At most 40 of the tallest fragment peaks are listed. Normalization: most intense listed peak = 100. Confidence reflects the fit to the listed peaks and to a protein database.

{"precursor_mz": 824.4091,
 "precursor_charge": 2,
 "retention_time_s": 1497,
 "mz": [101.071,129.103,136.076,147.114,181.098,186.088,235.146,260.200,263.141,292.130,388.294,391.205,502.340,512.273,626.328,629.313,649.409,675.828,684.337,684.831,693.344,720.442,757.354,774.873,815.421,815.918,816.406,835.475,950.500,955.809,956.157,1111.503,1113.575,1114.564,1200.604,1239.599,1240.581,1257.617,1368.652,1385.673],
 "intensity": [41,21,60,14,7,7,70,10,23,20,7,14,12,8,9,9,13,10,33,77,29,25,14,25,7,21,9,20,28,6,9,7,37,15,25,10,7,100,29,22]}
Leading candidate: VYQGSYDDAFNKLK - near certain, 99%
Modified residues: none
Elemental formula: C75H110N18O24
Calculated mass: 1646.7940 Da
Precursor error: +5.8 ppm
Share of listed intensity explained: 87%
Bond coverage: 13 of 13
Protein: Bacterial extracellular solute-binding protein (DEACI_1310, A0A8S0XVX2)
Position in protein: 74-87
Species: Acididesulfobacillus acetoxydans
Neutral mass: 1646.804 Da
Termini: one end was not made by the enzyme
Annotated peaks:
y11: 1257.617
y12-NH3++: 684.831
a2: 235.146
immonium Y: 136.076
immonium Q: 101.071
y9: 1113.575
y12-H2O++: 684.337
y12-NH3: 1368.652
y12++: 693.344
y8: 950.500
y13++: 774.873
y10: 1200.604
y6: 720.442
b2: 263.141
y12: 1385.673
y1-H2O: 129.103
y7: 835.475
internal YQ: 292.130
y1: 147.114
b3: 391.205
y5: 649.409
y4: 502.340
y11-H2O: 1239.599
y2: 260.200
y11++: 629.313
internal QG: 186.088
y11-NH3: 1240.581
y3: 388.294

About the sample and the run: Biological source: Acididesulfobacillus acetoxydans. The sample: strain: DSM 29876; material: cells; medium: anoxic basal medium with glycerol and yeast extract; time: mid-exponential phase; treatment: sulfate as electron acceptor (20 mM sulfate). Cleavage enzyme: trypsin. Acquisition: HCD on Orbitrap Exploris 480.